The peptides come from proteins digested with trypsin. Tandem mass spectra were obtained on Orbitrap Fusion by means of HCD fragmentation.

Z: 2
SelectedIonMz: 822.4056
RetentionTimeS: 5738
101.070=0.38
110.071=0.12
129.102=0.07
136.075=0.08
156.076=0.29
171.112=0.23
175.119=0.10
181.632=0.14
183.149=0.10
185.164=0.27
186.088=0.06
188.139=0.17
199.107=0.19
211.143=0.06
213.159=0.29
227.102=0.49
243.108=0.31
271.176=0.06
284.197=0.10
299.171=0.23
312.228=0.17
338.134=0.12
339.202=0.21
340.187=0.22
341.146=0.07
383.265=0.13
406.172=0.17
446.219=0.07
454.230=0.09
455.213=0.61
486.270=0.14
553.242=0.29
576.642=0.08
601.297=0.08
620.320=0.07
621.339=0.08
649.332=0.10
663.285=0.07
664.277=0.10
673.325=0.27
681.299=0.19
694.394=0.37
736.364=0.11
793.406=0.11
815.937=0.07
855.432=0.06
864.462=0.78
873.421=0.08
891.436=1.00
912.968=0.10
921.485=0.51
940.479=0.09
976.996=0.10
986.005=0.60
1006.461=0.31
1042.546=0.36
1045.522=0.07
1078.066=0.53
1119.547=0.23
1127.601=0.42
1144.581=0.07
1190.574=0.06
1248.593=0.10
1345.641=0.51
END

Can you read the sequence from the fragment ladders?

The 2+ precursor at m/z 822.4056 corresponds to a neutral mass of 1642.797 Da.

y ions: C-terminus first, starting mass water plus a proton (19.018):
y1 156.076: +137.058 = H
y2 243.108: +87.032 = S
y3 406.172: +163.064 = Y
y4 553.242: +147.070 = F
y5 681.299: +128.057 = Q
y7 891.436: +210.137 = tentatively L/I + P, order unknown
y8 1006.461: +115.025 = D
y9 1119.547: +113.086 = L/I
y10 1248.593: +129.046 = E
y11 1345.641: +97.048 = P
Subtract the last y ion from the whole peptide (MH+): 298.16 = a gap (residues unknown)

From the N-terminus, the b series, with one proton (1.007) as its origin:
b2 171.112: +170.105 = tentatively A + V, or G + L/I, order unknown
b3 299.171: +128.059 = Q

Reading, N- to C-terminus: {170.105}QPELD{210.137}QFYSH (unresolved stretches are given as masses). Leu and Ile weigh the same, so both are written L.

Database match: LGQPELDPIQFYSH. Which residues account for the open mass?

The gap of 170.105 is LG, calculated 170.106.
The gap of 210.137 is PI, calculated 210.137.
The peptide's calculated mass is 1642.799 Da.

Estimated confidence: very high, 99%
Identified fragments: y7+ (891.436) | internal PELD (455.213) | y11+ (1345.641) | imm(Q) (101.070) | y2+ (243.108) | y8+ (1006.461) | y1+ (156.076) | y4+ (553.242) | y11++ (673.325) | b3+ (299.171) | y9+ (1119.547) | b2+ (171.112) | internal PEL (340.187) | internal PIQ (339.202) | y5+ (681.299) | y3+ (406.172) | internal PIQF (486.270) | imm(H) (110.071) | internal PIQFYS (736.364) | y10+ (1248.593) | y5-NH3+ (664.277) | internal PIQFY (649.332) | internal DPIQ (454.230) | y7-H2O+ (873.421) | imm(Y) (136.075) | y7++ (446.219) | y5-H2O+ (663.285) | a3+ (271.176)